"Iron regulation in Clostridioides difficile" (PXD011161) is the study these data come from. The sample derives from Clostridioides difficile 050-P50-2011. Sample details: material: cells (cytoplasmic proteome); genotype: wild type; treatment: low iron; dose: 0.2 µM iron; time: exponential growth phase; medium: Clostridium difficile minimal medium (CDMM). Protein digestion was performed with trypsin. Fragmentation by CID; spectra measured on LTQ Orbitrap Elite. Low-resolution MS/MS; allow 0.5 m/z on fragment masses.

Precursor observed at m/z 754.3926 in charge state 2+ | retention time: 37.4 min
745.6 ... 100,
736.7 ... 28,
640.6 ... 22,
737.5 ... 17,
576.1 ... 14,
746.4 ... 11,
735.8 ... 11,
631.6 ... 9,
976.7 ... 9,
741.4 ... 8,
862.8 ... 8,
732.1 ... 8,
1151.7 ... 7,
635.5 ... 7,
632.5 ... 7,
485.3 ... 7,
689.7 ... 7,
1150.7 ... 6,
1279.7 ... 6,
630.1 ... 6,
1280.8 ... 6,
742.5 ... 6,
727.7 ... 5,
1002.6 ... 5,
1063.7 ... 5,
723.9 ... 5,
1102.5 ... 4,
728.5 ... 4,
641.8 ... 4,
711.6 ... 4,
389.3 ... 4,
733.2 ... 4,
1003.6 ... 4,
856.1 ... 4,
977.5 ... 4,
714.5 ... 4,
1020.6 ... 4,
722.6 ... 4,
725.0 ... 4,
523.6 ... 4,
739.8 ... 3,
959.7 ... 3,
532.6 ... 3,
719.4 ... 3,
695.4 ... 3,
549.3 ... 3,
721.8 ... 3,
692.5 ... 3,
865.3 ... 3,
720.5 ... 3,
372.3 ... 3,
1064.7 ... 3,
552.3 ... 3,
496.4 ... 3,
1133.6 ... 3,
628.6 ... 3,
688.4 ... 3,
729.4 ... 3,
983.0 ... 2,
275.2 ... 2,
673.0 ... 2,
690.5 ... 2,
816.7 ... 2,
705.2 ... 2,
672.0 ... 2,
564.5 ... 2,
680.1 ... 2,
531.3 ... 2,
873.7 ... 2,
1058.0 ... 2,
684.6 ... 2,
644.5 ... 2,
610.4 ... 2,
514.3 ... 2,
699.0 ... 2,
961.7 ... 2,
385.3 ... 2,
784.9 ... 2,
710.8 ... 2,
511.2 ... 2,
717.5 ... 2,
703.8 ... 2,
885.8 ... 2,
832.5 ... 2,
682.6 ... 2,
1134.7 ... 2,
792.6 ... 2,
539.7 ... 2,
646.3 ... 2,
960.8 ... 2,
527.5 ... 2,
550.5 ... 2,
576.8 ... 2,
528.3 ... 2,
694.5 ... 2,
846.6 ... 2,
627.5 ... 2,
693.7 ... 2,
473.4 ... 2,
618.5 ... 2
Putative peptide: EVESSNLNFVNKK (0.99)
Modifications: none | Bond coverage: 8 of 12 | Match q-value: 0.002 | Observed mass: 1506.771 Da | Order not shown by the fragments: E1-V2, N6-N8
Identified fragments: 275.2 y2, 372.3 y3-NH3, 389.3 y3, 514.3 b5-H2O, 576.1 y10^2+, 631.6 y11-H2O^2+, 635.5 y5, 640.6 y11^2+, 741.4 b7-H2O, 745.6 p-H2O^2+, 959.7 y8-NH3, 960.8 y8-NH3 M+1, 976.7 y8, 977.5 y8 M+1, 1002.6 b9-H2O, 1020.6 b9, 1063.7 y9, 1064.7 y9 M+1, 1102.5 b10-NH3, 1150.7 y10, 1279.7 y11, 1280.8 y11 M+1